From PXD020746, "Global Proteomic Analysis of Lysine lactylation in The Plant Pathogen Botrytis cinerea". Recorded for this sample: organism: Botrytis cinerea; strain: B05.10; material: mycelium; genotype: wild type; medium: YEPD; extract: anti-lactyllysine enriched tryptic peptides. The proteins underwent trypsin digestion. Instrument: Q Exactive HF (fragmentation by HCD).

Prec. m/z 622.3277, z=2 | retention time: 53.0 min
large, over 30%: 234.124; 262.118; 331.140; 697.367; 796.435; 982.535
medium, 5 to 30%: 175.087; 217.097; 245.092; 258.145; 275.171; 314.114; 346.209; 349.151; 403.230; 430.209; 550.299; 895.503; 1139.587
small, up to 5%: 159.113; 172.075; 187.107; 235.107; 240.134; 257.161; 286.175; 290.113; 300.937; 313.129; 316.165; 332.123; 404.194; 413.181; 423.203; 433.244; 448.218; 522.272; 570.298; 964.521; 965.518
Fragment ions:
* 159.11 = int SV-28
* 187.11 = int SV
* 217.10 = int FS-18
* 234.12 = a2
* 235.11 = int FS
* 245.09 = b2-17
* 257.16 = y2-18
* 258.15 = y2-17
* 262.12 = b2
* 275.17 = y2
* 286.18 = int SVV
* 331.14 = b3-18
* 332.12 = b3-17
* 346.21 = y3
* 349.15 = b3
* 403.23 = y4
* 404.19 = int FGAQ
* 423.20 = int FFGA
* 430.21 = b4-18
* 433.24 = int FSVV
* 448.22 = b4
* 550.30 = y5
* 697.37 = y6
* 796.44 = y7
* 895.50 = y8
* 964.52 = y9-18
* 965.52 = y9-17
* 982.54 = y9
Candidate sequences:
1. NFSVVFFGAQK - high, 99%
Elemental formula: C60H86N14O15; Intensity explained: 92%; Bonds covered: 8 of 10; Stretches of unproven order: N1-F2, Q10-K11